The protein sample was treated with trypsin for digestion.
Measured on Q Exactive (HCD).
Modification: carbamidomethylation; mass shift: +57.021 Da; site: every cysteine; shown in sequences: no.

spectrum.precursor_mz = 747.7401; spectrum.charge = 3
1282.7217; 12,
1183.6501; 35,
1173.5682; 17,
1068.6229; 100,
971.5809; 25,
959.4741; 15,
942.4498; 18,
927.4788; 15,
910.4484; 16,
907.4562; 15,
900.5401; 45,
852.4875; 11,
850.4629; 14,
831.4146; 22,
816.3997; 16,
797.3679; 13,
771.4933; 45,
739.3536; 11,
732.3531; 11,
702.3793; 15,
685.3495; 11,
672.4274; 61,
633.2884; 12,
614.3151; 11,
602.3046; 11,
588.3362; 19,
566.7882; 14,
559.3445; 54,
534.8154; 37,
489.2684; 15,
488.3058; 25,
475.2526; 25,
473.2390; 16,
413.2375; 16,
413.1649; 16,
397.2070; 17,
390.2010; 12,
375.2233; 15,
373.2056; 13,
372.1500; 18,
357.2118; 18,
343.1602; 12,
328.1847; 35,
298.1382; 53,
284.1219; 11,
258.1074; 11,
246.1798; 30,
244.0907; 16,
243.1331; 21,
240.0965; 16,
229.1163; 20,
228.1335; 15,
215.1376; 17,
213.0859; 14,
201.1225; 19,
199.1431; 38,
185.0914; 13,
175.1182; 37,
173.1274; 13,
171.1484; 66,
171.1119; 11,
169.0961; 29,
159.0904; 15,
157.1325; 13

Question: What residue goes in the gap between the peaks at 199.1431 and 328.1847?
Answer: The gap comes to 129.0416. The residue that fits is glutamate (E), residue mass 129.0426.

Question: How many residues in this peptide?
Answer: 20 residues in total.

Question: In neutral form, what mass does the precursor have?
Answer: Result 2240.198 Da; calc: (m/z − 1.00728) × 3.

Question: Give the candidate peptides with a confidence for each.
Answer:
  VVEFLNEQVDPAEVLALEVK, probability 0.99

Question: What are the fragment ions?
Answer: 246.1798 = y2, 375.2233 = y3, 488.3058 = y4, 559.3445 = y5, 672.4274 = y6, 771.4933 = y7, 900.5401 = y8, 971.5809 = y9, 1068.6229 = y10, 534.8154 = y10 2+, 1183.6501 = y11, 1282.7217 = y12, 199.1431 = b2, 328.1847 = b3, 475.2526 = b4, 588.3362 = b5, 702.3793 = b6, 831.4146 = b7, 959.4741 = b8, 1173.5682 = b10, 357.2118 = y3-H2O, 685.3495 = b6-NH3, 942.4498 = b8-NH3, 171.1484 = a2, 169.0961 = int(PA), 185.0914 = int(DP-CO), 201.1225 = int(VE-CO), 213.0859 = int(DP), 215.1376 = int(LE-CO), 228.1335 = int(LN), 229.1163 = int(VE), 240.0965 = int(EQ-H2O), 243.1331 = int(LE), 244.0907 = int(NE), 258.1074 = int(EQ), 284.1219 = int(DPA), 298.1382 = int(PAE), 343.1602 = int(QVD), 372.1500 = int(NEQ), 390.2010 = int(EFL), 397.2070 = int(PAEV), 413.1649 = int(DPAE), 413.2375 = int(AEVL), 489.2684 = int(VEFL)

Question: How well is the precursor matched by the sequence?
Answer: The computed m/z is 747.7386; the error is therefore +2.0 ppm.

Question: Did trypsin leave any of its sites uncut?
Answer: Zero.

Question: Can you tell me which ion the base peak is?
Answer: For m/z 1068.6229, the assignment is y10: the last 10 residues (PAEVLALEVK), charge 1+.